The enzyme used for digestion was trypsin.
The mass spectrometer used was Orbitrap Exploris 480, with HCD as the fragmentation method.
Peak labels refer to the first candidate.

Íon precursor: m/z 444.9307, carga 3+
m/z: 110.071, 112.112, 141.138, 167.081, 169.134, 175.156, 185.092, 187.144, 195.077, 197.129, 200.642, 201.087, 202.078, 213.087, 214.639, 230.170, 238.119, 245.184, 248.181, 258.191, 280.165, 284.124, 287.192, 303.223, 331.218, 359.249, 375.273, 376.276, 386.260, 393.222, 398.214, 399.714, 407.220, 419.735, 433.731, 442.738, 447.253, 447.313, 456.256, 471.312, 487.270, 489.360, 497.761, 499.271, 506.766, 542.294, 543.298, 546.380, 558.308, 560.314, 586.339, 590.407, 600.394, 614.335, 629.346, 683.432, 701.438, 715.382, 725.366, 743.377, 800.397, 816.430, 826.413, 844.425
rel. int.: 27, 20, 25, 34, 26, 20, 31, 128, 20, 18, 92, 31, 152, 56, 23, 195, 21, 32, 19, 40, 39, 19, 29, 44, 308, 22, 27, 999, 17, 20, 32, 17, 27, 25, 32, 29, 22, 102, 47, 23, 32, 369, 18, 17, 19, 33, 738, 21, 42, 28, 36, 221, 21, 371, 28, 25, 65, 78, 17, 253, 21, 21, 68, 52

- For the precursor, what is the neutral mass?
  Multiplying (m/z − 1.00728) by 3 gives a neutral mass of 1331.770 Da.

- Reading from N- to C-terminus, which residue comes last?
  Lysine, K.

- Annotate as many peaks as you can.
  376.276 = y1; 489.360 = y2; 245.184 = y2^2; 590.407 = y3; 331.218 = b1; 543.298 = b3; 614.335 = b4; 743.377 = b5; 844.425 = b6; 359.249 = y1-17; 287.192 = y3-17^2; 701.438 = y4-18; 725.366 = b5-18; 826.413 = b6-18; 303.223 = a1; 586.339 = a4; 715.382 = a5; 816.430 = a6; 185.092 = int(PD-28); 201.087 = int(AE); 213.087 = int(PD); 284.124 = int(PDA); 230.170 = intact tag

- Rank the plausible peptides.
  [TMT6plex]-TPDAETLK[TMT6plex], secure, 99%

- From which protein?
  Dihydrolipoamide acetyltransferase component of pyruvate dehydrogenase complex (EG352_04380, A0AAD0YYC0, Chryseobacterium indologenes), residues 97 to 104.